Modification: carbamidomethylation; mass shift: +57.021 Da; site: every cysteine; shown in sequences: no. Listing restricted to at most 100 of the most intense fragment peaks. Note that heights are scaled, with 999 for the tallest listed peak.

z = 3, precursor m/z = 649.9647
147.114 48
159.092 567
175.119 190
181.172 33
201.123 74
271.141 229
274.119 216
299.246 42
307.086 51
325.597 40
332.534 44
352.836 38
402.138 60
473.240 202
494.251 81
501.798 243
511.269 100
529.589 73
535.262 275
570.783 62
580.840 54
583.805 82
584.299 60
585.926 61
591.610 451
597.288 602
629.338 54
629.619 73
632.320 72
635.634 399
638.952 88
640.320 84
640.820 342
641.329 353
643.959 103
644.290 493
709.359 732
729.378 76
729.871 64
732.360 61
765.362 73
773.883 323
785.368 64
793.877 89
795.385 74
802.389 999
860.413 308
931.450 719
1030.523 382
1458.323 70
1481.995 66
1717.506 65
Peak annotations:
175.119: y1 +R
511.269: y4 +HQA
640.320: y5 +E
583.805: y9++
640.820: y10++ +N
709.359: y11++ +H
773.883: y12++ +E
802.389: y13++ +G
535.262: y13+++
597.288: y14+++ +W
402.138: b3 +(carb)-DWG
494.251: y4-NH3
632.320: y10-NH3++
765.362: y12-NH3++
793.877: y13-NH3++
643.959: precursor-H2O+++
644.290: precursor-NH3+++
159.092: immonium W
Top candidate: (carb)-DWGEHNQRLEEHQAR
Chance of being right: 99%
Modified residues: carbamylation on the N-terminus
Molecular formula: C80H118N30O28
Calculated monoisotopic mass: 1946.8732 Da
Error: -0.5 ppm
Matched intensity: 52%
Bonds covered: 9 of 14
Protein: Scaffold attachment factor B2 (SAFB2, Q14151)
Protein positions: 846-860
Protein's organism: Homo sapiens
Precursor neutral mass: 1946.872 Da

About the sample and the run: Source organism: Homo sapiens. Conditions of this sample: strain: U2OS; treatment: hydroxyurea; time: 2 h; extract: His10-SUMO-2 conjugate purification (denaturing). The protease here was trypsin. Fragmentation used: HCD.